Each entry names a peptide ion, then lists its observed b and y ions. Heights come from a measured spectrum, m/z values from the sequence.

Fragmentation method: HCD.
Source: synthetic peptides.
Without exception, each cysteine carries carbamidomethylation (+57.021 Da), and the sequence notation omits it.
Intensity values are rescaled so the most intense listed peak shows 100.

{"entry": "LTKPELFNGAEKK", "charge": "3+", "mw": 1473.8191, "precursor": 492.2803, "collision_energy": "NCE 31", "mz_array": [147.113, 215.139, 266.658, 275.208, 323.680, 341.710, 343.234, 397.214, 404.250, 440.287, 453.756, 475.287, 518.277, 532.309, 566.803, 569.329, 630.851, 646.352, 664.864, 681.375, 682.413, 793.420, 829.482, 906.504, 1035.547, 1132.600], "intensity_array": [27, 20, 6, 29, 12, 8, 5, 14, 9, 3, 4, 10, 4, 61, 100, 20, 60, 79, 2, 38, 48, 26, 10, 13, 8, 35], "ann": ["y1", "b2", "y5++", "y2", "y6++", "b6++", "b3", "y7++", "y3", "b4", "y8++", "y4", "y9++", "y5", "y10++", "b5", "y11++", "y6", "b12++", "y12++", "b6", "y7", "b7", "y8", "y9", "y10"]}

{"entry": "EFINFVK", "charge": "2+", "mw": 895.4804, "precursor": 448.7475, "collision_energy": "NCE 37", "mz_array": [147.113, 246.181, 277.118, 393.250, 507.293, 620.377, 767.445], "intensity_array": [87, 86, 7, 49, 100, 50, 3], "ann": ["y1", "y2", "b2", "y3", "y4", "y5", "y6"]}

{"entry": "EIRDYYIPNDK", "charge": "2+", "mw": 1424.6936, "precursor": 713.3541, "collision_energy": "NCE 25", "mz_array": [147.113, 262.140, 376.183, 399.235, 473.235, 514.262, 586.320, 648.833, 677.325, 840.389, 912.446, 953.473, 1164.568, 1279.595], "intensity_array": [10, 13, 3, 2, 100, 4, 5, 31, 1, 9, 2, 62, 4, 7], "ann": ["y1", "y2", "y3", "b3", "y4", "b4", "y5", "y10++", "b5", "b6", "y7", "b7", "b9", "b10"]}

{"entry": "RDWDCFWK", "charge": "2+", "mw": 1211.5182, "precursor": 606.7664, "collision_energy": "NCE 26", "mz_array": [147.113, 272.135, 333.192, 367.140, 480.261, 533.714, 573.242, 640.291, 733.272, 755.318, 880.341, 941.397, 1066.420], "intensity_array": [37, 16, 45, 3, 7, 8, 74, 50, 31, 2, 100, 9, 66], "ann": ["y1", "b2", "y2", "b5++", "y3", "b7++", "b4", "y4", "b5", "y5", "b6", "y6", "b7"]}

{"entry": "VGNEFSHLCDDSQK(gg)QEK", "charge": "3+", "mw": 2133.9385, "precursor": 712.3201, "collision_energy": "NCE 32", "mz_array": [147.113, 157.097, 271.140, 276.155, 400.183, 404.214, 646.352, 751.339, 774.410, 794.855, 861.442, 868.389, 932.910, 976.469, 989.932, 1018.442, 1091.496, 1251.527, 1364.611, 1501.670], "intensity_array": [14, 23, 14, 9, 6, 13, 25, 30, 7, 28, 22, 31, 16, 18, 33, 100, 16, 34, 20, 6], "ann": ["y1", "b2", "b3", "y2", "b4", "y3", "y4", "y11++", "y5", "y12++", "y6", "y13++", "y14++", "y7", "y15++", "y16++", "y8", "y9", "y10", "y11"]}

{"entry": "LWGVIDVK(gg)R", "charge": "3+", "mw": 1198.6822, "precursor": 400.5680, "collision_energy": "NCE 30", "mz_array": [175.119, 300.171, 357.192, 372.722, 417.257, 456.261, 516.325, 631.352, 744.436, 843.505, 900.526], "intensity_array": [44, 30, 32, 8, 87, 23, 72, 100, 45, 11, 11], "ann": ["y1", "b2", "b3", "y5++", "y2", "b4", "y3", "y4", "y5", "y6", "y7"]}

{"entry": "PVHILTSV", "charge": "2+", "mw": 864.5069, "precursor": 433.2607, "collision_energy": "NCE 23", "mz_array": [118.086, 197.128, 205.118, 306.166, 331.205, 334.187, 374.721, 447.271, 560.355, 661.403, 748.435], "intensity_array": [60, 9, 100, 17, 19, 22, 31, 42, 52, 65, 56], "ann": ["y1", "b2", "y2", "y3", "b6++", "b3", "b7++", "b4", "b5", "b6", "b7"]}

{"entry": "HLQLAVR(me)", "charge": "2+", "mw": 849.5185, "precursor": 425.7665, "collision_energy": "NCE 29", "mz_array": [189.135, 251.150, 288.203, 359.240, 379.209, 472.324, 492.293, 563.330, 600.383, 662.398, 713.467], "intensity_array": [15, 50, 1, 7, 3, 21, 2, 3, 100, 2, 65], "ann": ["y1", "b2", "y2", "y3", "b3", "y4", "b4", "b5", "y5", "b6", "y6"]}

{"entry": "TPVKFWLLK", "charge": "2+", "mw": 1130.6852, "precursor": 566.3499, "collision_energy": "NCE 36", "mz_array": [147.113, 199.108, 260.197, 298.176, 373.281, 417.765, 426.271, 436.755, 467.300, 515.826, 559.360, 573.340, 706.429, 759.419, 834.524, 872.503, 933.592, 985.587, 1030.645], "intensity_array": [81, 45, 55, 17, 24, 10, 13, 3, 8, 68, 31, 10, 68, 21, 100, 36, 61, 7, 12], "ann": ["y1", "b2", "y2", "b3", "y3", "y6++", "b4", "b7++", "y7++", "y8++", "y4", "b5", "y5", "b6", "y6", "b7", "y7", "b8", "y8"]}